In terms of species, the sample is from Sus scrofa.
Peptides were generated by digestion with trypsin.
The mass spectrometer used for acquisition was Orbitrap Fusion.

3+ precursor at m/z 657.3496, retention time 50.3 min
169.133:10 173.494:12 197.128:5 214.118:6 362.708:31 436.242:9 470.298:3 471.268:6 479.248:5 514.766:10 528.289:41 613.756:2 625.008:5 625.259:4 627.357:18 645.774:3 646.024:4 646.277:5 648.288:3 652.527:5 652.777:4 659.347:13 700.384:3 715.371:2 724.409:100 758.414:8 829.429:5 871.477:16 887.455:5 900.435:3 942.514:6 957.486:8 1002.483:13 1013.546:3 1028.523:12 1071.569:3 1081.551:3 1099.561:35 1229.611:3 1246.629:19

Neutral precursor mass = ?
Multiplying (m/z − 1.00728) by 3 gives a neutral mass of 1969.027 Da.

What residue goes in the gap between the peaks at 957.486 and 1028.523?
Subtraction gives 71.037, which matches the residue mass of alanine (A) (71.037).

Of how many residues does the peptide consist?
Its length is 19 residues.

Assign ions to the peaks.
471.268 = y5, 528.289 = y6 +G, 627.357 = y7 +V, 724.409 = y8 +P, 362.708 = y8++, 871.477 = y9 +F, 436.242 = y9++, 942.514 = y10 +A, 1013.546 = y11 +A, 470.298 = b4, 700.384 = b6 +TE, 829.429 = b7 +E, 957.486 = b8 +Q, 479.248 = b8++, 1028.523 = b9 +A, 514.766 = b9++, 1099.561 = b10 +A, 1246.629 = b11 +F, 1081.551 = b10-H2O, 1229.611 = b11-NH3, 1071.569 = a10, 169.133 = int(PV-CO), 197.128 = int(PV)

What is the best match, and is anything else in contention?
KVLETEEQAAFPVGGAAPR
Match confidence: 0.99
Probably mixed in: VNVDEVGGEALGR (2+, m/z 657.84): 214.118 = b2, 659.347 = y7, 758.414 = y8, 887.455 = y9, 1002.483 = y10